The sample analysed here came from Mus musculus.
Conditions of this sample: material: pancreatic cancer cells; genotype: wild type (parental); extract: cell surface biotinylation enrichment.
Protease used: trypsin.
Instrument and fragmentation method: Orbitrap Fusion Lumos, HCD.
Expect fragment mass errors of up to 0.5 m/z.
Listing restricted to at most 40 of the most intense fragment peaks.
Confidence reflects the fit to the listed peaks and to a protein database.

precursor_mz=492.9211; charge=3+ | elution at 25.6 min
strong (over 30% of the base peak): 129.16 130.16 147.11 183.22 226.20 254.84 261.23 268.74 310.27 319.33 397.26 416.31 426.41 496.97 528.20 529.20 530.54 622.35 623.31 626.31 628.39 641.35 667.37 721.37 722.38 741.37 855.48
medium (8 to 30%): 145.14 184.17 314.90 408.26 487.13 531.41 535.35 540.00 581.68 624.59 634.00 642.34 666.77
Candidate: PISTHTVDFAFNK - 0.99
Chemical formula: C68H101N17O20
Calculated mass: 1475.7409 Da
Share of listed intensity explained: 40%
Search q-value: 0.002
Protein match: Integrin beta-5 (Itgb5, O70309)
Residues: 777-789
Species: Mus musculus
Neutral mass: 1475.741 Da
Stretches of unproven order: P1-I2, S3-T4, F9-A10
Fragment matches: 129.16 y1-H2O, 147.11 y1, 183.22 a2, 261.23 y2, 268.74 b5^2, 319.33 b6^2, 408.26 y3, 426.41 b8^2, 487.13 prec-H2O^3, 535.35 b10^2, 540.00 y9^2, 581.68 y10-H2O^2 or y10-NH3^2, 626.31 y5, 634.00 y11^2, 741.37 y6